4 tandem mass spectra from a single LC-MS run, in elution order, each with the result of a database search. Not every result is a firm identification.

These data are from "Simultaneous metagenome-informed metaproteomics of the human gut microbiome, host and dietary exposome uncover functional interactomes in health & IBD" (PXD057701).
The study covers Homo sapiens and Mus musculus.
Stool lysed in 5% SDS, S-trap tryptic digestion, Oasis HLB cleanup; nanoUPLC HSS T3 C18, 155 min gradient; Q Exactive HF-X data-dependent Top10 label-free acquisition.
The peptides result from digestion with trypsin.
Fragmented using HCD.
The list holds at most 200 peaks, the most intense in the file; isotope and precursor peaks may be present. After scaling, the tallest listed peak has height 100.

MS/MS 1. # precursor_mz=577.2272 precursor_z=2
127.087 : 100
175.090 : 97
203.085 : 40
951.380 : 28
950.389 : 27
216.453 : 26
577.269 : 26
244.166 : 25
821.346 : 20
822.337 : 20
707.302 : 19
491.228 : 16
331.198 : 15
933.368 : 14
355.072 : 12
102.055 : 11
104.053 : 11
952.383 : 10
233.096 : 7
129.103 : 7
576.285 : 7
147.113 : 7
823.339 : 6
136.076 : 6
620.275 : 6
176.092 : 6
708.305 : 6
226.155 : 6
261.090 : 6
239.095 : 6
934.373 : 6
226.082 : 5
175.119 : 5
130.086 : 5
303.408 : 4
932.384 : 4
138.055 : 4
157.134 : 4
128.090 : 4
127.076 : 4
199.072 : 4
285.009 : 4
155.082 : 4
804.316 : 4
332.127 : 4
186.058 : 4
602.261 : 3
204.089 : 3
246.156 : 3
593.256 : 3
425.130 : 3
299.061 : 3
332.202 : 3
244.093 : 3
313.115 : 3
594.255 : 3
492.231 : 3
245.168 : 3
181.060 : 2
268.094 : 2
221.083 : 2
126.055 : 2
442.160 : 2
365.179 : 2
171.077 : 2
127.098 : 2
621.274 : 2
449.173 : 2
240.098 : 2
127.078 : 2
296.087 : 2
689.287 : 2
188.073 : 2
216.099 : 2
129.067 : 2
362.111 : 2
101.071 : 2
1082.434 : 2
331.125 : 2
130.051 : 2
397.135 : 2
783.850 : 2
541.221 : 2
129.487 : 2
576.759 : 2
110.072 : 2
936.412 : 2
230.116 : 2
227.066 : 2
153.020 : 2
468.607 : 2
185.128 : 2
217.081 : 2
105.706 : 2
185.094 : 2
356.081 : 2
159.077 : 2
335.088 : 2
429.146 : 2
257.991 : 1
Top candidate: AMEN[Deamidated]SEC[Carbamidomethyl]SPK [possible, 50%] / AMENSEC[Carbamidomethyl]SPK picked at isotope +1 [possible, 40%]
The extra dalton could be deamidation or an isotope peak.
Peak identities (first sequence): 175.090 a2, 203.085 b2, 951.380 y8, 244.166 y2, 822.337 y7, 707.302 y6, 491.228 y4, 331.198 y3, 933.368 y8-H2O, 102.055 imm E, 104.053 imm M, 952.383 y8 isotope, 233.096 internal-ME-CO, 129.103 y1-H2O, 147.113 y1, 823.339 y7 isotope, 620.275 y5, 176.092 a2 isotope, 708.305 y6 isotope, 226.155 y2-H2O, 261.090 internal-ME, 934.373 y8-H2O isotope, 130.086 y1-NH3, 199.072 internal-SE-H2O, 804.316 y7-H2O, 332.127 b3, 602.261 y5-H2O, 204.089 b2 isotope, 332.202 y3 isotope, 492.231 y4 isotope, 245.168 y2 isotope, 621.274 y5 isotope, 689.287 y6-H2O, 1082.434 y9, 217.081 internal-SE, 185.094 internal-SP, 429.146 b4-H2O

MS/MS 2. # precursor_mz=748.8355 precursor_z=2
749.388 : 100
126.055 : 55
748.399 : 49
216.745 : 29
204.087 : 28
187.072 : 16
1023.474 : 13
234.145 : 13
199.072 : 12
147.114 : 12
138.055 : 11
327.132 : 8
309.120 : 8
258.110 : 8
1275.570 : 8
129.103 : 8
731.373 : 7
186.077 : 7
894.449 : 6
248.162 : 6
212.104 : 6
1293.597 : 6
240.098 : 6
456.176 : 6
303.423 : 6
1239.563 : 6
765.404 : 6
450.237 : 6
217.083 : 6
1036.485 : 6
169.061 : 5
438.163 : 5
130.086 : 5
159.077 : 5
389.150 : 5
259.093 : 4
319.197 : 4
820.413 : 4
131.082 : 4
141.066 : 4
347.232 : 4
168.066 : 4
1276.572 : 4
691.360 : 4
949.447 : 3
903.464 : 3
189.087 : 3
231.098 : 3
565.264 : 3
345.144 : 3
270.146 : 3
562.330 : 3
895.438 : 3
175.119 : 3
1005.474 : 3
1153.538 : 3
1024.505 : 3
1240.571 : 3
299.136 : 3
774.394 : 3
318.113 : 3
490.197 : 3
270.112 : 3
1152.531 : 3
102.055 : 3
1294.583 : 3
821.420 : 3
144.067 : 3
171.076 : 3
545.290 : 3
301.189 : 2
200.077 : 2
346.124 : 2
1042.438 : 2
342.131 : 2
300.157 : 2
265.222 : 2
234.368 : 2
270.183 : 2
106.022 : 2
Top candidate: EGASEEETN[HexNAc]LSK [likely, 80%] / EGASEEET[HexNAc]NLSK [unlikely, 5%]
Localization is not certain.
Peak identities (first sequence): 187.072 b2, 1023.474 y7, 234.145 y2, 147.114 y1, 327.132 b4-H2O, 258.110 b3, 129.103 y1-H2O, 894.449 y6, 240.098 b3-H2O, 456.176 b5-H2O, 1239.563 y9, 765.404 y5, 169.061 b2-H2O, 130.086 y1-NH3, 159.077 a2, 347.232 y3, 345.144 b4, 1005.474 y7-H2O, 1153.538 y8 isotope, 1240.571 y9 isotope, 1152.531 y8, 102.055 a1, 346.124 internal-SEE

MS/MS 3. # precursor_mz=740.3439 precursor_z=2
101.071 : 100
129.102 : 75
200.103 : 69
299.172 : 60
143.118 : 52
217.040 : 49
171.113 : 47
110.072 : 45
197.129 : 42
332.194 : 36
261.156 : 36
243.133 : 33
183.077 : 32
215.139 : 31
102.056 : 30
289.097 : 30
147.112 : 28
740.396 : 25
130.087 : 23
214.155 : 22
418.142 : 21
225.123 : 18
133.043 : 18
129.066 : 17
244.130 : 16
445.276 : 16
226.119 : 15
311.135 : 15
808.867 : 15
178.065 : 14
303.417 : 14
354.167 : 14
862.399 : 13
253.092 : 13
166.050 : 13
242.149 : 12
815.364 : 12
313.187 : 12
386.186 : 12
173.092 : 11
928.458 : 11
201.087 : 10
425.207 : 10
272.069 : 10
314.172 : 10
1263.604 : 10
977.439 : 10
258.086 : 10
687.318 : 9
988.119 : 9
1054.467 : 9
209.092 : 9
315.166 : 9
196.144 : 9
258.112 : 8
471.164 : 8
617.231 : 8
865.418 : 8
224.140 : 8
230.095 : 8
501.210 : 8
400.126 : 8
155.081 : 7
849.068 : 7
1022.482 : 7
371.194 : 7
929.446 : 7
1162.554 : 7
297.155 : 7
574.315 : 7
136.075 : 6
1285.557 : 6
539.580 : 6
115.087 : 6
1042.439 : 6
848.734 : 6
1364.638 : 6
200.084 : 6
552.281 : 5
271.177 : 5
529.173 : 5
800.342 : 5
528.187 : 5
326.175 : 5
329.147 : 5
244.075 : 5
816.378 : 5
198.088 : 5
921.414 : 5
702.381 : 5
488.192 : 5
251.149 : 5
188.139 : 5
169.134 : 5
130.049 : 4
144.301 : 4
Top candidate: DTTGKDC[Carbamidomethyl]QEIANK [probable, 90%]
Peak identities: 101.071 imm Q, 129.102 y1-H2O, 332.194 y3, 261.156 y2, 102.056 imm E, 147.112 y1, 130.087 y1-NH3, 133.043 imm C(cam), 244.130 y2-NH3, 445.276 y4, 862.399 y7, 1263.604 y11, 977.439 y8, 315.166 y3-NH3, 1162.554 y10, 574.315 y5, 1364.638 y12, 702.381 y6

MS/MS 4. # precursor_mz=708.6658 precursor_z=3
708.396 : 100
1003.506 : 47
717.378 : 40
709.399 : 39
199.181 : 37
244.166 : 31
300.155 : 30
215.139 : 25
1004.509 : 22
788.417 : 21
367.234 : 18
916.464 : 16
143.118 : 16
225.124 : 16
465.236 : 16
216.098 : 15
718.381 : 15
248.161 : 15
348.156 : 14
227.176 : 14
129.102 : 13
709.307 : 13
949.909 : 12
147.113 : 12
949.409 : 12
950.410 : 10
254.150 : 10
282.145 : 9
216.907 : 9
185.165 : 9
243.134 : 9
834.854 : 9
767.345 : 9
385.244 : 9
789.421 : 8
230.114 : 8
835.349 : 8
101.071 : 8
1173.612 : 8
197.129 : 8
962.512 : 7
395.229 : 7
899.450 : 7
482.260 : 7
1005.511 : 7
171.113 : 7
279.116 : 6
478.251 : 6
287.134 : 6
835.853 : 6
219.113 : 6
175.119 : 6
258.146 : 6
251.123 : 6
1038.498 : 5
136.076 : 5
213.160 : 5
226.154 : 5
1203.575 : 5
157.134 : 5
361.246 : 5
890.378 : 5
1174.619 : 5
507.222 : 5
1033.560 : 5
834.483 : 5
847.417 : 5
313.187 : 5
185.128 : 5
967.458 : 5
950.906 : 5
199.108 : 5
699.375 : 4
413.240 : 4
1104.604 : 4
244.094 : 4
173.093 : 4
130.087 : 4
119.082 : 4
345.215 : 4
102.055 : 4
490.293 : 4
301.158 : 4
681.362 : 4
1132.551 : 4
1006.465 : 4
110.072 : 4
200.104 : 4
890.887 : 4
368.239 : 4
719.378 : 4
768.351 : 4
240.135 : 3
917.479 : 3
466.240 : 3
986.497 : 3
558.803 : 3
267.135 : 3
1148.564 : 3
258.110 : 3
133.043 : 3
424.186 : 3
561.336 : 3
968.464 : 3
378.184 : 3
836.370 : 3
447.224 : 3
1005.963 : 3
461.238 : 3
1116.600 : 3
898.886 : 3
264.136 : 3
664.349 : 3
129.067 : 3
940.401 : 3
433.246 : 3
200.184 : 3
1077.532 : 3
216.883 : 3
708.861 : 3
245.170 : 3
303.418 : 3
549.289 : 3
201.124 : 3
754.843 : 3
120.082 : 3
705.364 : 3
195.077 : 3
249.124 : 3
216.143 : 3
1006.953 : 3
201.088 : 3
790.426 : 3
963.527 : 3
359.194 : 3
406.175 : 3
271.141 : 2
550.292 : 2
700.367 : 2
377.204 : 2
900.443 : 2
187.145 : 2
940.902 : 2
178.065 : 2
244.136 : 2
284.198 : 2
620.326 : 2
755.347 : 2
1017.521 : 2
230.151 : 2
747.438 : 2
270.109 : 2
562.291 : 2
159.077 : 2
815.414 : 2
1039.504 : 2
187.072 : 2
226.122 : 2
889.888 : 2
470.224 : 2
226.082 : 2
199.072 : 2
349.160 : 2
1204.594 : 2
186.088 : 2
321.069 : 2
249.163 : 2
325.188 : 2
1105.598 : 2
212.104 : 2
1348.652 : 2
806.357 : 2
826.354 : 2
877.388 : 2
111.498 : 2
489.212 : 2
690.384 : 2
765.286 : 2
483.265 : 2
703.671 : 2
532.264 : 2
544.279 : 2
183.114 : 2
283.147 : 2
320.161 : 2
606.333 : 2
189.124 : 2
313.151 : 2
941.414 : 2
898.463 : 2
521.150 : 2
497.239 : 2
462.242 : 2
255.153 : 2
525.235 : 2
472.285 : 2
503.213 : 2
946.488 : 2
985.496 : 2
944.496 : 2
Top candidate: ILTQC[Carbamidomethyl]C[Carbamidomethyl]AEADKESC[Carbamidomethyl]LTPK [confident, 99%]
Peak identities: 199.181 a2, 244.166 y2, 227.176 b2, 129.102 y1-H2O, 949.909 y16++ isotope, 147.113 y1, 949.409 y16++, 950.410 y16++ 2nd isotope, 834.854 y14++, 835.349 y14++ isotope, 101.071 imm Q, 962.512 y8, 835.853 y14++ 2nd isotope, 226.154 y2-H2O, 950.906 y16++ 3rd isotope, 130.087 y1-NH3, 345.215 y3, 102.055 imm E, 1006.465 y17++ isotope, 1148.564 y10, 133.043 imm C(cam), 1005.963 y17++, 898.886 y15++, 940.401 y16-H2O++, 200.184 a2 isotope, 1077.532 y9, 245.170 y2 isotope, 754.843 y13++, 705.364 y6, 940.902 y16-H2O++ isotope, 755.347 y13++ isotope, 889.888 y15-H2O++, 1348.652 y12, 826.354 y14-NH3++, 944.496 y8-H2O